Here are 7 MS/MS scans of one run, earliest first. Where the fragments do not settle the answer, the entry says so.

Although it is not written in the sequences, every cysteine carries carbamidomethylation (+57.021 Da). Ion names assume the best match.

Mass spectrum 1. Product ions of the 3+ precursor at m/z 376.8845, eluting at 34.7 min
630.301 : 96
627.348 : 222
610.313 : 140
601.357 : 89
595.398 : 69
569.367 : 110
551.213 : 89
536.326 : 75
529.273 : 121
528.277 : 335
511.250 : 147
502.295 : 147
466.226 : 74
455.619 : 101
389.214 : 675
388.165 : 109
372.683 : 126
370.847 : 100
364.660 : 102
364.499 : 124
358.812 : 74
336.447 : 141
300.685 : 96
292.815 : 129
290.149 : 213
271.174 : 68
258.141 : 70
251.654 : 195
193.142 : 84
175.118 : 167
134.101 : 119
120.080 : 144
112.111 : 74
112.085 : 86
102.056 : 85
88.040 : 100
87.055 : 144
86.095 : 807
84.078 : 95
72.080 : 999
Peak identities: y1 at 175.118 | y2 at 290.149 | y3 at 389.214 | y4 at 502.295 | y4++ at 251.654 | y5 at 601.357 | b2 at 258.141 | b5 at 528.277 | b6 at 627.348 | b5-NH3 at 511.250 | b6-NH3 at 610.313 | imm. V at 72.080 | imm. L/I at 86.095 | imm. N at 87.055 | imm. D at 88.040 | imm. E at 102.056 | imm. R-NH3 at 112.085
Ranking: {"KEGVNVLVDR": "99%"}
Mass error: +1.6 ppm
Taxon: Haloferax mediterranei
Measured neutral mass: 1127.632 Da

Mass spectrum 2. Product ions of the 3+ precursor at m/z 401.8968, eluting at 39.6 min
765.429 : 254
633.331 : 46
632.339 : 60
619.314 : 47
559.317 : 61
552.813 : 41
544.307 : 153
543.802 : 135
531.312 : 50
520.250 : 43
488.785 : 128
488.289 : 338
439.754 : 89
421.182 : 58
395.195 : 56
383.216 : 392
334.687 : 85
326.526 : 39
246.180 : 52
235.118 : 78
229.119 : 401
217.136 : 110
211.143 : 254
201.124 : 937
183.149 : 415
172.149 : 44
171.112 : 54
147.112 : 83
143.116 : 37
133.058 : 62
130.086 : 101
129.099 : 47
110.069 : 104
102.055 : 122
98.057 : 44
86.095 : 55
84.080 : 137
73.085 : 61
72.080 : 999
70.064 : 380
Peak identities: y1 at 147.112 | y2 at 246.180 | y5 at 531.312 | y6++ at 334.687 | y7 at 765.429 | y7++ at 383.216 | y8++ at 439.754 | y9++ at 488.289 | y10++ at 552.813 | b2 at 229.119 | y1-NH3 at 130.086 | y10-H2O++ at 543.802 | a2 at 201.124 | PL-CO internal at 183.149 | PL internal at 211.143 | PH internal at 235.118 | PHAD internal at 421.182 | PHADV internal at 520.250 | PHADVV internal at 619.314 | imm. P at 70.064 | imm. V at 72.080 | imm. K-NH3 at 84.080 | imm. L/I at 86.095 | imm. E at 102.055 | imm. H at 110.069 | imm. V M+1 at 73.085 | y10-H2O++ M+1 at 544.307
Ranking: {"VEPLPHADVVK": "99%"}
Mass error: +2.2 ppm
Taxon: Haloferax mediterranei
Measured neutral mass: 1202.669 Da

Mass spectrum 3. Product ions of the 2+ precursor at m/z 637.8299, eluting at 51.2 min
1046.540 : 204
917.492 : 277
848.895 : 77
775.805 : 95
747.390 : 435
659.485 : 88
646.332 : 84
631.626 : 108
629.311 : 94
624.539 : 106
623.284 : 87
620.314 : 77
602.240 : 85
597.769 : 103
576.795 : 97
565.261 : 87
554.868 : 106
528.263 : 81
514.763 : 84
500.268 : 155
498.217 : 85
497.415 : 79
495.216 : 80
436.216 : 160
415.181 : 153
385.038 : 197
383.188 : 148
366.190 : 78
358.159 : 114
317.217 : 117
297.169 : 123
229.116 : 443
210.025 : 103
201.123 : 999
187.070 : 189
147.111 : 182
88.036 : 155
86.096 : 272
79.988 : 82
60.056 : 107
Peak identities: y1 at 147.111 | y3 at 317.217 | y6 at 646.332 | y7 at 747.390 | y9 at 917.492 | y10 at 1046.540 | b2 at 229.116 | b3 at 358.159 | b4 at 415.181 | b5 at 528.263 | b6 at 629.311 | y10-H2O++ at 514.763 | a2 at 201.123 | a5 at 500.268 | EG internal at 187.070 | imm. L/I at 86.096
Ranking: {"DIEGLTAEEAVK": "99%"}
Mass error: +4.0 ppm
Measured neutral mass: 1273.645 Da

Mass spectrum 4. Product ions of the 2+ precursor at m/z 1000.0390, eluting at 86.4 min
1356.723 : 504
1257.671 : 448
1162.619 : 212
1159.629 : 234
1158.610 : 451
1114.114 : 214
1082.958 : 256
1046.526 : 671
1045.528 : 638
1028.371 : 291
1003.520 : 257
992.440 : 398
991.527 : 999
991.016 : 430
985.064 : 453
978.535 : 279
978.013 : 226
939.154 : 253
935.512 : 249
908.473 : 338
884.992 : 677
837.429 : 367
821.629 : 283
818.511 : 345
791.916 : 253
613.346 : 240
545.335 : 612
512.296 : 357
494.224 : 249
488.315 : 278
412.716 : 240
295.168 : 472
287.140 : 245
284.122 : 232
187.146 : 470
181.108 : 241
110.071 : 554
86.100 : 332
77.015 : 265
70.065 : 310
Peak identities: y4 at 488.315 | y5 at 545.335 | y7 at 837.429 | y8 at 908.473 | y9 at 1045.528 | y10 at 1158.610 | y11 at 1257.671 | y16++ at 884.992 | y17++ at 935.512 | b11 at 1162.619 | p-H2O++ at 991.016 | p-NH3++ at 991.527 | imm. P at 70.065 | imm. H at 110.071 | y9 M+1 at 1046.526
Ranking: {"ETPTTIVVLHAYEGVLTR": "90%"}
Mass error: -7.6 ppm
Taxon: Haloferax mediterranei
Measured neutral mass: 1998.063 Da

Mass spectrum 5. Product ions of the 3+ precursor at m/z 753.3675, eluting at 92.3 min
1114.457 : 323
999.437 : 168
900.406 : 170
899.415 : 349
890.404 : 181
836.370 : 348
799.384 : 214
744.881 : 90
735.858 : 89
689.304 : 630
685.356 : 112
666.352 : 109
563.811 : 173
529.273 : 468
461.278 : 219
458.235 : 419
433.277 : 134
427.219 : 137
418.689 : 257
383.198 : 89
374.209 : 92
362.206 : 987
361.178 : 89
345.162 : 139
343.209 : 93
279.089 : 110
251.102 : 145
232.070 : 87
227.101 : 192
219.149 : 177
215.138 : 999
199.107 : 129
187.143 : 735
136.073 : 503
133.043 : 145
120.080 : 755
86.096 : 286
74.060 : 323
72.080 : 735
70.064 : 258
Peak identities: y3 at 361.178 | y4 at 458.235 | y5 at 529.273 | y6 at 689.304 | y6++ at 345.162 | y7 at 836.370 | y7++ at 418.689 | y8 at 999.437 | y9 at 1114.457 | y16++ at 899.415 | b2 at 215.138 | b3 at 362.206 | b4 at 461.278 | y16-H2O++ at 890.404 | a1 at 74.060 | a2 at 187.143 | a4 at 433.277 | PE-CO internal at 199.107 | PE internal at 227.101 | VPET internal at 427.219 | imm. P at 70.064 | imm. V at 72.080 | imm. L/I at 86.096 | imm. F at 120.080 | imm. C(cam) at 133.043 | imm. Y at 136.073
Ranking: {"TLFVPETVGTVDYFCAPGER": "99%"}
Mass error: +3.6 ppm
Measured neutral mass: 2257.081 Da

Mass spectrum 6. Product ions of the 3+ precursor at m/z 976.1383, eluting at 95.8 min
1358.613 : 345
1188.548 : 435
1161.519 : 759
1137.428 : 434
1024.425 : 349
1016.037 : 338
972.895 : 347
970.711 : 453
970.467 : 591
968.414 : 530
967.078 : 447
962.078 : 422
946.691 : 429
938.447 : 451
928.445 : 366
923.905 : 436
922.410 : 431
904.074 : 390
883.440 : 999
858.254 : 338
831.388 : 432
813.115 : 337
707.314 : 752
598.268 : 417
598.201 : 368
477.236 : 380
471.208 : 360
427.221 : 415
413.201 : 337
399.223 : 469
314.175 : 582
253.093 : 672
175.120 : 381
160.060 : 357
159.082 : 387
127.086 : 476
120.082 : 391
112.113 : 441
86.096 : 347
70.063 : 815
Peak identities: y1 at 175.120 | y5 at 477.236 | y11 at 1161.519 | y13++ at 707.314 | y24++ at 1358.613 | y25+++ at 938.447 | b4 at 427.221 | b15++ at 883.440 | a4 at 399.223 | p-NH3+++ at 970.467 | PSEV internal at 413.201 | imm. P at 70.063 | imm. L/I at 86.096 | imm. F at 120.082
Ranking: {"LPSEVLDLVRDEFHDPDGQWTGTSGR": "60%"}
Measured neutral mass: 2925.393 Da

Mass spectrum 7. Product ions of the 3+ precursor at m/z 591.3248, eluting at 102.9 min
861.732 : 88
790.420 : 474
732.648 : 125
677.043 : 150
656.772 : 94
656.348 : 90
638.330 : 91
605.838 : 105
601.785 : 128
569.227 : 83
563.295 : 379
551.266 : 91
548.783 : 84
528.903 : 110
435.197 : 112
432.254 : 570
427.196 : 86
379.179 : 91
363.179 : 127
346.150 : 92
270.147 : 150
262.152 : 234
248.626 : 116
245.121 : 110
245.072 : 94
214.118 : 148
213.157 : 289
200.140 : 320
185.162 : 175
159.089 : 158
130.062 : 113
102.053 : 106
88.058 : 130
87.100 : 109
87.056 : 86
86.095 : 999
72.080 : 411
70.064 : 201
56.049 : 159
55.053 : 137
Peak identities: y2 at 262.152 | y4 at 432.254 | y5 at 563.295 | y7 at 790.420 | b2 at 213.157 | b5 at 656.348 | y2-NH3 at 245.121 | b5-H2O at 638.330 | a2 at 185.162 | VN internal at 214.118 | imm. V at 72.080 | imm. L/I at 86.095 | imm. N at 87.056 | imm. E at 102.053 | imm. W at 159.089 | imm. L/I M+1 at 87.100
Ranking: {"IVEQWNLVNLMGISR": "90%"}
Mass error: +4.2 ppm
Taxon: Haloferax mediterranei
Measured neutral mass: 1770.953 Da

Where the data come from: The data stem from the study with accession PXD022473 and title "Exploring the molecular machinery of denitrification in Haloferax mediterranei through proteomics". The specimen is from Haloferax mediterranei ATCC 33500. The sample: strain: R-4 (ATCC 33500); material: membrane fraction (detergent micelles); genotype: wild type; treatment: anaerobic with 50 mM nitrate (denitrifying); time: 6 days anaerobic incubation; medium: 20% salt water with 0.5% yeast extract; extract: Triton X-100 solubilised membrane proteins; method: reversed-phase peptide LC, positive ESI QTOF, Auto MS/MS. Digestion enzyme: trypsin. Fragment ions were generated by CID.